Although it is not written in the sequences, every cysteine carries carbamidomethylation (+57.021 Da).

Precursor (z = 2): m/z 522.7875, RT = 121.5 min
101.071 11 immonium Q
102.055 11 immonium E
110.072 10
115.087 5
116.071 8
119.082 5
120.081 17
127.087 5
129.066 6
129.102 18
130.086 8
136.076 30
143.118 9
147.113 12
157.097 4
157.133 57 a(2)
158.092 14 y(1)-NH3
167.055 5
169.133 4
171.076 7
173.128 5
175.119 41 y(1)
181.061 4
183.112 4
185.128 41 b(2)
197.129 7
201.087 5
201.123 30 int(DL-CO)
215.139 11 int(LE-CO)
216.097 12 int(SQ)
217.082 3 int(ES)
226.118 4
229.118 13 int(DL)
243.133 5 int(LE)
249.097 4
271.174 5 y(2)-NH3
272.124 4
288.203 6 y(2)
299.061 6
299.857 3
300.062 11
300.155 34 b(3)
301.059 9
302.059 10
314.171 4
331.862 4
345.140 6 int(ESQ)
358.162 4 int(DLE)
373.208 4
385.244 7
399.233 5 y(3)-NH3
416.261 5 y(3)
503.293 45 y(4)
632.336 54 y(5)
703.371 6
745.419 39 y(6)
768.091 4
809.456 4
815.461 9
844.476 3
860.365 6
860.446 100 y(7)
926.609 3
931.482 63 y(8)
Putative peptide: IADLESQLR 0.99
Mods: none; Share of listed intensity explained: 69%; Backbone bonds with an ion: 8 of 8; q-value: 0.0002; Protein match: BMA-LMN-1, isoform c (Bma-lmn-1, A0A1I9G628); Organism: Brugia malayi; Measured neutral mass: 1043.560 Da

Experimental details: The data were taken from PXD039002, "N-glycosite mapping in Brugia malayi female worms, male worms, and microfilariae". Material from Brugia malayi was analysed. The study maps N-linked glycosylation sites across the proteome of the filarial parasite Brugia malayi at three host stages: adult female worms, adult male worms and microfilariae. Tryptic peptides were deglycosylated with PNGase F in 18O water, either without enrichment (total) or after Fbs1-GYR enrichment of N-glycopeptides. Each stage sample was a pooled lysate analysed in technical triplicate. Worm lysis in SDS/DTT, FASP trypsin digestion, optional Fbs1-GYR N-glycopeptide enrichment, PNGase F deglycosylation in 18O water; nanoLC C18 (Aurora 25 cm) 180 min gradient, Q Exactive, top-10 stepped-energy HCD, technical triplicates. Conditions of this sample: material: whole worms; time: adult male; treatment: PNGase F deglycosylation in 18O water; extract: total tryptic peptides (no enrichment). Peptides were generated by digestion with trypsin. Mass spectrometer used: Q Exactive.